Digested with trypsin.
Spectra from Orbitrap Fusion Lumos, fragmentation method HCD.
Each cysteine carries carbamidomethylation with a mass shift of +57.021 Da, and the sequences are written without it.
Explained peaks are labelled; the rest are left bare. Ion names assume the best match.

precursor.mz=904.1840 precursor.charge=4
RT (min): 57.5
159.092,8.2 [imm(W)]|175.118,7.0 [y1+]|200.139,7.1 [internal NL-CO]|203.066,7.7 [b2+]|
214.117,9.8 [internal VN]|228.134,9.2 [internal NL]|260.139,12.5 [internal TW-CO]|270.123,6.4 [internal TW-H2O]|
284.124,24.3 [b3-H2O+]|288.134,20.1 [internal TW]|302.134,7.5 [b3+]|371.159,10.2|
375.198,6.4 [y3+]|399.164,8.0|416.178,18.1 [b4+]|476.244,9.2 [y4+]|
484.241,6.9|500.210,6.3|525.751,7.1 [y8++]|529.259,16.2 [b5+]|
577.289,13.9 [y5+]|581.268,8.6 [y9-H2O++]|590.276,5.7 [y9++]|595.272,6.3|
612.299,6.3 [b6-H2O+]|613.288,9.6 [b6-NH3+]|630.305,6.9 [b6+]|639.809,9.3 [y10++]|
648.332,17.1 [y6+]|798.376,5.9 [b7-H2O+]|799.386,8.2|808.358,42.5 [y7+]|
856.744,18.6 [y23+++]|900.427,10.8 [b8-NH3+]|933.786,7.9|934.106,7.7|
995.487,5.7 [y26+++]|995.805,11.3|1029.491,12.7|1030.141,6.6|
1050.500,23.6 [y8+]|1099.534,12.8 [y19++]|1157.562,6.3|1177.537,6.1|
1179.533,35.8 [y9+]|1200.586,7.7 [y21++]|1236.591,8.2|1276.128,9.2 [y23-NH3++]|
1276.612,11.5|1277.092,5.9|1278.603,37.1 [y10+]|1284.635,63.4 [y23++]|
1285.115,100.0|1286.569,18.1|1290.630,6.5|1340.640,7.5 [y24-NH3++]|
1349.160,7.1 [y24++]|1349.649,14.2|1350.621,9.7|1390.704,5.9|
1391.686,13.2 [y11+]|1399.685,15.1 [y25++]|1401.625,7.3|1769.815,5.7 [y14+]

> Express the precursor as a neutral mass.
3612.707 Da; that is (m/z − 1.00728) times 4.

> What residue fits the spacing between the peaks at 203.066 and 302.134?
The gap equals 99.068 and corresponds to valine (V), which has a residue mass of 99.068.

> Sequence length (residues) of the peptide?
Residue count: 32.

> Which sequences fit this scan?
DSVNLTWTEPASDGGSKVTNYIVEK[+114.0429]CATTAER
Match probability: 0.99

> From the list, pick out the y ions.
y1, y3, y4, y5, y6, y7, y8, y9, y10, y11, y14, y19, y21, y23, y24, y25 and y26.